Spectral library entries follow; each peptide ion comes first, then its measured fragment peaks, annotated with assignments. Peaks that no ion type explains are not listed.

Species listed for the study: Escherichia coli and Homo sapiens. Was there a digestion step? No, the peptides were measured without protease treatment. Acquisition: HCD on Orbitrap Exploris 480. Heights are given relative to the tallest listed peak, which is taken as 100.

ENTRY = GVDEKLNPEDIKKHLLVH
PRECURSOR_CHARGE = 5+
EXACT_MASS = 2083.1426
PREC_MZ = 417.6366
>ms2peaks
110.071 9% [imm. H]
129.102 100% [a2]
156.077 20% [y1]
157.097 8% [b2]
255.147 4% [y2]
309.691 4% [y5 2+]
329.890 3% [y8 3+]
342.130 3% [int PED]
368.229 4% [y3]
437.787 3% [y7 2+]
443.594 15% [y11 3+]
494.326 4% [y8 2+]
551.841 11% [y9 2+]
616.365 5% [y10 2+]
618.377 4% [y5]
664.888 8% [y11 2+]
P(correct): 99%

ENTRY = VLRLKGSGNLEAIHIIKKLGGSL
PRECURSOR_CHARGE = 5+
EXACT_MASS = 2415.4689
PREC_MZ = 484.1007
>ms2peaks
110.071 68% [imm. H]
132.102 41% [y1]
185.165 21% [a2]
186.124 13% [int KG]
223.155 13% [b6 3+]
251.150 21% [int IH]
322.187 26% [int AIH]
369.261 10% [b3]
406.263 10% [b8 2+]
435.273 11% [int AIHI]
446.265 10% [y5]
454.280 9% [b9-H2O 2+]
454.770 36% [b9-NH3 2+]
463.283 73% [b9 2+]
511.306 30% [b10-NH3 2+]
519.826 30% [b10 2+]
533.343 54% [y10 2+]
572.355 43% [b16 3+]
574.360 12% [y6]
584.344 11% [b11 2+]
589.889 16% [y11 2+]
610.445 10% [b5]
619.866 16% [b12 2+]
625.404 100% [y12 2+]
676.409 10% [b13 2+]
676.908 10% [b13 2+ isotope]
680.919 41% [y13-H2O 2+]
684.441 24% [y7-H2O]
689.925 53% [y13 2+]
702.450 19% [y7]
797.528 19% [y8-H2O]
815.537 39% [y8]
928.620 26% [y9]
P(correct): 99%